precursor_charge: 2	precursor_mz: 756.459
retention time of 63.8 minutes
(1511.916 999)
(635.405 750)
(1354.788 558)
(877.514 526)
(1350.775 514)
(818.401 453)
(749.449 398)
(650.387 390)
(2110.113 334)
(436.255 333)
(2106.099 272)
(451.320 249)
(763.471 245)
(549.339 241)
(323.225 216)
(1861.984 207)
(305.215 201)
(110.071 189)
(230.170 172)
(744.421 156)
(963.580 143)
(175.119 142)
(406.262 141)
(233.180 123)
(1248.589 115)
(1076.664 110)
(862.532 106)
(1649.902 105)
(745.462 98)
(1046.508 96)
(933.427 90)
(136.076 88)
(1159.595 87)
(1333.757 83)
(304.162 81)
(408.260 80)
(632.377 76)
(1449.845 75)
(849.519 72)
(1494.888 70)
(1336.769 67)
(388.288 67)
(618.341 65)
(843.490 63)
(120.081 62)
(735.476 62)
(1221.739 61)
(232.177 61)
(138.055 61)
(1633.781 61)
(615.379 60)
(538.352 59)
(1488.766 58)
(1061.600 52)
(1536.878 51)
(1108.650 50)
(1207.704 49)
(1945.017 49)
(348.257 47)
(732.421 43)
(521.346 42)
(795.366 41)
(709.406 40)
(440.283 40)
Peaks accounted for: {"451.32": "y1", "538.35": "y2", "635.41": "y3", "749.45": "y4", "862.53": "y5", "963.58": "y6", "1076.66": "y7", "436.26": "b1", "549.34": "b2", "650.39": "b3", "763.47": "b4", "877.51": "b5", "1061.60": "b7", "732.42": "y4-NH3", "632.38": "b3-H2O", "745.46": "b4-H2O", "408.26": "a1", "521.35": "a2", "735.48": "a4", "849.52": "a5", "1511.92": "precursor", "305.22": "tag ion"}
Peptide matches:
1. (+304.21)-MLTINPSK(+304.21): 99%
Molecular formula: C55[13C]14H120N12[15N]4O18S; Theoretical neutral mass: 1510.9038 Da; Matched intensity: 49%; Backbone bonds with an ion: 7 of 7; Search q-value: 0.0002; From protein: Calcium/calmodulin-dependent protein kinase type II subunit alpha (Camk2a, P11275); Precursor neutral mass: 1510.903 Da; Order not shown by the fragments: none

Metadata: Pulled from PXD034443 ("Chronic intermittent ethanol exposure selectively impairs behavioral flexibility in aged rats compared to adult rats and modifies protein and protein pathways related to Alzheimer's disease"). organism=Rattus norvegicus. The sample: material: hippocampus; time: aged (70 weeks old at start); tmt mix: ethanol gavage and water gavage rats; fraction: 1. Enzyme: trypsin. What were the spectra measured on? Q Exactive HF.